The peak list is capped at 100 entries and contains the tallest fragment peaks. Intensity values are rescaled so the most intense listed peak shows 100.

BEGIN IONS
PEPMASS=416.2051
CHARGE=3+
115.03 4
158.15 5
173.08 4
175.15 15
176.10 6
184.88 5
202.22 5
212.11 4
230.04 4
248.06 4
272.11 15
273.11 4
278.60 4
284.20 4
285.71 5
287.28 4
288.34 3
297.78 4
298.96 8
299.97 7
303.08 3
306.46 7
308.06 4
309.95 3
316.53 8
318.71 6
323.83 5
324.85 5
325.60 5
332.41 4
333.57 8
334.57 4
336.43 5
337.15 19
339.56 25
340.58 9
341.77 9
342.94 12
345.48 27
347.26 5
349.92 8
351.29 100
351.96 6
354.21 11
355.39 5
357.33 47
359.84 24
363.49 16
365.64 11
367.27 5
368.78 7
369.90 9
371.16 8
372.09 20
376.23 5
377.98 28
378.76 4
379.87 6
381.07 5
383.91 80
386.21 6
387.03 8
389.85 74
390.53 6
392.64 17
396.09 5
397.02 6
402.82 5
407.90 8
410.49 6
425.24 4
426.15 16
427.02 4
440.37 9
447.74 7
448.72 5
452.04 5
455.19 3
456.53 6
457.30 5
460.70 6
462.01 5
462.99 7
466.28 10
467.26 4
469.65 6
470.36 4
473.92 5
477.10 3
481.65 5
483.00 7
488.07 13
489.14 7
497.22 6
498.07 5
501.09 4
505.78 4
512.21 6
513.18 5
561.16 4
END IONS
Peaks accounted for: none
Assignment: unassigned
Precursor neutral mass: 1245.593 Da

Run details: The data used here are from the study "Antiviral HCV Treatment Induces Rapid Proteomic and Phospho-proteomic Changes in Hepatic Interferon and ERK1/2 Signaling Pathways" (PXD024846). This one is from Homo sapiens. Experimental condition: material: liver biopsy; clinical group: chronic hepatitis C virus infection; treatment: before and after direct-acting antiviral therapy mixed in TMT plex. Spectra from Orbitrap Fusion. Fragment m/z values are accurate only to about 0.5.